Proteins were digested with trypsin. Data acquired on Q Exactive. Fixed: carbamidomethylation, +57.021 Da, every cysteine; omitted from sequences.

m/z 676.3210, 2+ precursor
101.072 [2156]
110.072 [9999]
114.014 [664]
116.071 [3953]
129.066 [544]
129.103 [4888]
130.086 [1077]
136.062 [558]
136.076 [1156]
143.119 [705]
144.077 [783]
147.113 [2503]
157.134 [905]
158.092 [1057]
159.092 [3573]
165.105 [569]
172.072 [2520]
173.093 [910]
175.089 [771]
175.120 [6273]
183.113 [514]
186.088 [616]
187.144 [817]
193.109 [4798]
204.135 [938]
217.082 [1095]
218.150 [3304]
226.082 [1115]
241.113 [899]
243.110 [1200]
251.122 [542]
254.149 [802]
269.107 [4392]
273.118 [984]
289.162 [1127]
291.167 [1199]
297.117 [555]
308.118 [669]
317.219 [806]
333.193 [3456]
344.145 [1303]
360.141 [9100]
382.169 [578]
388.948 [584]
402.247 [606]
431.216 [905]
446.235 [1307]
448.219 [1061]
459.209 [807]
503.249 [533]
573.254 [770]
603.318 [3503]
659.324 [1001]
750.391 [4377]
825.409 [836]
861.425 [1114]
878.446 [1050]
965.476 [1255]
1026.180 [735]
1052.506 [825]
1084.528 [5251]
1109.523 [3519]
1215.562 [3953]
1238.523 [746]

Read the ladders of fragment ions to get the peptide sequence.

Since the precursor at m/z 676.3210 has charge 2+, its neutral mass is 1350.627 Da.

The y-ion series, read from the C-terminus, with a start of 19.018 (water plus a proton):
y1 175.120: +156.102 = R
y2 289.162: +114.042 = N
y3 402.247: +113.085 = L/I
y5 603.318: +201.071 = a gap (could be N + S, in either order)
y6 750.391: +147.073 = F
y7 878.446: +128.055 = Q
y8 965.476: +87.030 = S
y9 1052.506: +87.030 = S
y10 1109.523: +57.017 = G
Delta mass, final y ion to intact peptide (MH+): 242.11 = a gap (could be E + L/I, or N + Q, in either order)

The b ions, taken from the N-terminus, build up from a proton (1.007):
b2 172.072: +171.065 = a gap (could be G + N, in either order)
b3 243.110: +71.038 = A

From these steps alone: (171.065 Da)AGSSQF(201.071 Da)LNR. Any L could be I.

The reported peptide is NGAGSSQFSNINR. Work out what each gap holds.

171.065 Da is NG, whose residues add up to 171.064.
201.071 Da is SN, whose residues add up to 201.075.
Its calculated mass is 1350.628 Da, and the precursor gives 1350.627.

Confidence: 0.99
Labelled peaks: y(1) +R = 175.12, y(2) +N = 289.16, y(3) +I = 402.25, y(5) +SN = 603.32, y(6) +F = 750.39, y(7) +Q = 878.45, y(8) +S = 965.48, y(9) +S = 1052.51, y(10) +G = 1109.52, b(2) +NG = 172.07, b(3) +A = 243.11, y(1)-NH3 = 158.09, y(7)-NH3 = 861.43, y(7)-NH3(2+) = 431.22, b(3)-NH3 = 226.08, a(2) = 144.08, internal-GAG = 186.09, internal-GAGS = 273.12, imm(Q) = 101.07